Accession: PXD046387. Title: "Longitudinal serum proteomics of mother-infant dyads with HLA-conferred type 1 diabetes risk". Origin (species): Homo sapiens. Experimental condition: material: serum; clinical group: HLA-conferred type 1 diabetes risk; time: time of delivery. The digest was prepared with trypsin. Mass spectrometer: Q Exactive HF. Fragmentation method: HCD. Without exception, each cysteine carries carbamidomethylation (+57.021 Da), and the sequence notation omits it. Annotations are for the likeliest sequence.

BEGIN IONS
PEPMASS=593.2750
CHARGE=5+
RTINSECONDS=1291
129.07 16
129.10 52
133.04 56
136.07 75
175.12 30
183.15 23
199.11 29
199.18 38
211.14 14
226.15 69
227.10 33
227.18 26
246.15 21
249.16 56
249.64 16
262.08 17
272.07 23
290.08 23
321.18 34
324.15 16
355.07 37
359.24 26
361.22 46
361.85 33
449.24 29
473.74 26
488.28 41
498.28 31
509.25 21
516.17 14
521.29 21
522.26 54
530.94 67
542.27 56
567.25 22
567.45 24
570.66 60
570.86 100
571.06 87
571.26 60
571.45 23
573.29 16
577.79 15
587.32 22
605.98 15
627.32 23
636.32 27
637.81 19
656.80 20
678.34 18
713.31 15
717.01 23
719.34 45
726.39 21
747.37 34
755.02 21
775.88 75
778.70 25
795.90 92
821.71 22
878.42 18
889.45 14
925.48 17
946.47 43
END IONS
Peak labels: 133.04 -> imm. C(cam); 136.07 -> imm. Y; 175.12 -> y1; 183.15 -> a2; 211.14 -> b2; 249.64 -> y4^2; 324.15 -> internal PPE; 361.22 -> y3; 361.85 -> y9^3; 473.74 -> y8^2; 498.28 -> y4; 516.17 -> internal PECE; 530.94 -> y14^3; 542.27 -> y9^2; 570.66 -> y25^5; 570.86 -> y25^5 iso1; 571.06 -> y25^5 iso2; 571.26 -> y25^5 iso3; 577.79 -> y10^2; 605.98 -> y16^3; 627.32 -> y5; 678.34 -> y18^3; 726.39 -> y6; 747.37 -> y13^2; 755.02 -> y20^3; 778.70 -> y21^3; 795.90 -> y14^2; 821.71 -> y22^3; 889.45 -> y7; 946.47 -> y8
First choice: LPECEADDGCPKPPEIAHGYVEHSVR
Conf.: near certain, 99%
Elemental formula: C126H192N36O43S2
Calculated monoisotopic mass: 2961.3385 Da
Cleavages seen: 18 of 25
Protein: Haptoglobin (HP, P00738)
Position in protein: 83-108
Protein's organism: Homo sapiens
Order not shown by the fragments: E3-C4, G9-C10, P11-K12, P14-I16, S24-V25